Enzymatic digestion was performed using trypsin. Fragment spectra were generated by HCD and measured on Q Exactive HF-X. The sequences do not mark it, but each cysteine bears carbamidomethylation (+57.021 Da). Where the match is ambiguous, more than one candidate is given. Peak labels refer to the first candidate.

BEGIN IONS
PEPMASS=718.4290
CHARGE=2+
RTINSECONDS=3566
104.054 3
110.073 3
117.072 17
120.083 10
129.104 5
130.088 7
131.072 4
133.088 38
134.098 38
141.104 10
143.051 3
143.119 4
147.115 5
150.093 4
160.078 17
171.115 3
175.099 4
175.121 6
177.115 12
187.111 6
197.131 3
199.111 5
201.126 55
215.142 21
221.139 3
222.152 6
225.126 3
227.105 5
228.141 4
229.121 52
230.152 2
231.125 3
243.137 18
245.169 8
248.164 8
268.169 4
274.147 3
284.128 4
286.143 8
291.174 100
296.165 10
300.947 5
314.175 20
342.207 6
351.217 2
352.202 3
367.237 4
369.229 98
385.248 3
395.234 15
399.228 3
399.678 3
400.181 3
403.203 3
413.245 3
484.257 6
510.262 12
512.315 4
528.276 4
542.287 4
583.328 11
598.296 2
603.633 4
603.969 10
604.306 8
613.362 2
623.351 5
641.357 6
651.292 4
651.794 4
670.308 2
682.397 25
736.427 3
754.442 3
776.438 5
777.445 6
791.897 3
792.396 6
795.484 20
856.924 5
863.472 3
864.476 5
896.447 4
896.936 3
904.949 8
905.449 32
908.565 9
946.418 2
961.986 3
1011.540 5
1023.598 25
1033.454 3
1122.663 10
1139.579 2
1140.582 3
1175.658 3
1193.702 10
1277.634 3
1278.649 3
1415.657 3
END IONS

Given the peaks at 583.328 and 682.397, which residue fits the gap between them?
The two peaks differ by 99.069; this matches valine (V), residue mass 99.068.

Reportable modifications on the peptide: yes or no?
No modification to report.

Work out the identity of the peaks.
175.121 (y1), 369.229 (y3), 484.257 (y4), 583.328 (y5), 682.397 (y6), 795.484 (y7), 908.565 (y8), 1023.598 (y9), 1122.663 (y10), 1193.702 (y11), 243.137 (b2), 314.175 (b3), 413.245 (b4), 528.276 (b5), 641.357 (b6), 754.442 (b7), 351.217 (y3-H2O), 352.202 (y3-NH3), 225.126 (b2-H2O), 296.165 (b3-H2O), 395.234 (b4-H2O), 510.262 (b5-H2O), 623.351 (b6-H2O), 736.427 (b7-H2O), 215.142 (a2), 385.248 (a4), 613.362 (a6), 286.143 (int AVD), 342.207 (int DLL), 399.228 (int LAVD)

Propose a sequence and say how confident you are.
ELAVDLLVVDPPR
Assignment confidence: very likely, 90%

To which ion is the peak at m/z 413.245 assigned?
You are looking at b4 at m/z 413.245, which corresponds to the first 4 residues (ELAV), charge 1+.

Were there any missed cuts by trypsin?
No.

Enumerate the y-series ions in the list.
y1, y3, y4, y5, y6, y7, y8, y9, y10 and y11.